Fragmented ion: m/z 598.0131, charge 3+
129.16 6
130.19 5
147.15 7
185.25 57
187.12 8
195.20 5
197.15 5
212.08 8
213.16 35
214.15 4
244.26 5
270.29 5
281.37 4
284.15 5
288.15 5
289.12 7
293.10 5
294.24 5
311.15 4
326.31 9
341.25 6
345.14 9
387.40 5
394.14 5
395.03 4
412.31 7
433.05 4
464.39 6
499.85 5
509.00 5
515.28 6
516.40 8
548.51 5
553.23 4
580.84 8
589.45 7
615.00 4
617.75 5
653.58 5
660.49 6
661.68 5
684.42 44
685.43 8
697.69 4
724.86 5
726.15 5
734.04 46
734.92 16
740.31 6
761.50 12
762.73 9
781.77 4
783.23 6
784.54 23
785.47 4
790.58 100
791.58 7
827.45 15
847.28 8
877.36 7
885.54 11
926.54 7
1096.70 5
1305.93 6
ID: VILVSNAPRPWQGVQK, probability 99%
Formula: C82H134N24O21; Theoretical neutral mass: 1791.0155 Da; Explained intensity: 48%; Bond coverage: 7 of 15; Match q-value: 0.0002; Measured neutral mass: 1791.017 Da
Peak assignments:
129.16 6 ?
130.19 5 ?
147.15 7 y1
185.25 57 a2
187.12 8 ?
195.20 5 b2-H2O
197.15 5 ?
212.08 8 ?
213.16 35 b2
214.15 4 ?
244.26 5 ?
270.29 5 ?
281.37 4 ?
284.15 5 ?
288.15 5 ?
289.12 7 ?
293.10 5 ?
294.24 5 ?
311.15 4 ?
326.31 9 b3
341.25 6 ?
345.14 9 ?
387.40 5 ?
394.14 5 ?
395.03 4 ?
412.31 7 ?
433.05 4 ?
464.39 6 ?
499.85 5 y8++
509.00 5 ?
515.28 6 ?
516.40 8 ?
548.51 5 y9++
553.23 4 ?
580.84 8 ?
589.45 7 ?
615.00 4 ?
617.75 5 ?
653.58 5 ?
660.49 6 ?
661.68 5 ?
684.42 44 y12++
685.43 8 ?
697.69 4 ?
724.86 5 ?
726.15 5 ?
734.04 46 y13++
734.92 16 ?
740.31 6 ?
761.50 12 ?
762.73 9 ?
781.77 4 ?
783.23 6 ?
784.54 23 ?
785.47 4 ?
790.58 100 y14++
791.58 7 ?
827.45 15 ?
847.28 8 y15++
877.36 7 ?
885.54 11 ?
926.54 7 ?
1096.70 5 ?
1305.93 6 ?

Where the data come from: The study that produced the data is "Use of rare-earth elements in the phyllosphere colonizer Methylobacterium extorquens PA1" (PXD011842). The sample comes from Methylorubrum extorquens PA1. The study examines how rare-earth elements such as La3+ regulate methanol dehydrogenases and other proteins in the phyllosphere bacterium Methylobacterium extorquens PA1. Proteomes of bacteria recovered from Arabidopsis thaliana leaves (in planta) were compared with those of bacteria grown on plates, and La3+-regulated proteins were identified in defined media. The sample: strain: PA1; material: bacterial cells. Proteins were subjected to digestion with trypsin. MS instrument: Orbitrap Fusion | fragmentation: HCD. Fragment m/z values are accurate only to about 0.5.